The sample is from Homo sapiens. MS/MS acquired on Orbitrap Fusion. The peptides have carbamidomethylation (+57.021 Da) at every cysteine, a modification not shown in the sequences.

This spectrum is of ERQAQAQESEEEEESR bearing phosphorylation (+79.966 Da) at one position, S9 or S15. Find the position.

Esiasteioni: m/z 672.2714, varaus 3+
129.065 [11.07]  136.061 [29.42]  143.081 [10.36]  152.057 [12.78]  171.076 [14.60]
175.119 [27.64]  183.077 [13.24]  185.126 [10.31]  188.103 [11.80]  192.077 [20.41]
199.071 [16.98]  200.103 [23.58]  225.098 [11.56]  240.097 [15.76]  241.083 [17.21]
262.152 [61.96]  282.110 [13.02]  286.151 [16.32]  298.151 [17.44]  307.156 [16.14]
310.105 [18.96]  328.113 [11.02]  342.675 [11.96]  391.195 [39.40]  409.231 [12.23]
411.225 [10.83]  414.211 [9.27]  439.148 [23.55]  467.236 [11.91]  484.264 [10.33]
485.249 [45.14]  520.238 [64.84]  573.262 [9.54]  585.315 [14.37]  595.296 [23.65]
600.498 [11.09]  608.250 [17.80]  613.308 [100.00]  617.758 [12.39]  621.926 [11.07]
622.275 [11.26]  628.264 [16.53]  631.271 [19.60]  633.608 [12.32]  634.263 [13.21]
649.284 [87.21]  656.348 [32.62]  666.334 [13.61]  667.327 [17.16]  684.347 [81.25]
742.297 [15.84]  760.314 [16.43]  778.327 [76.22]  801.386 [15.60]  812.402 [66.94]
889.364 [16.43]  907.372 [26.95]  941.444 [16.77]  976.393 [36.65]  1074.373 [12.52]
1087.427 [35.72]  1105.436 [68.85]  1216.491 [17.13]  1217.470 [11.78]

The modification sits at S9, so the peptide is ERQAQAQES[Phospho]EEEEESR. Checked against y4 at 520.238, y5 at 649.284 and y6 at 778.327: S9 fits, no fit for S15.

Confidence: almost certain
What each peak is: y1 = 175.119, internal QA = 200.103, y2 = 262.152, b2 = 286.151, b5-H2O++ = 298.151, b5++ = 307.156, b6++ = 342.675, y3 = 391.195, b3 = 414.211, b4-H2O = 467.236, internal RQAQ = 484.264, b4 = 485.249, y4 = 520.238, a5 = 585.315, b5-H2O = 595.296, b5 = 613.308, y5-H2O = 631.271, y5 = 649.284, a6 = 656.348, b6-H2O = 666.334, b6-NH3 = 667.327, b6 = 684.347, y6-H2O = 760.314, y6 = 778.327, b7 = 812.402, y7-H2O = 889.364, y7 = 907.372, b8 = 941.444, y8-H3PO4 = 976.393, y8 = 1074.373, y9-H3PO4 = 1105.436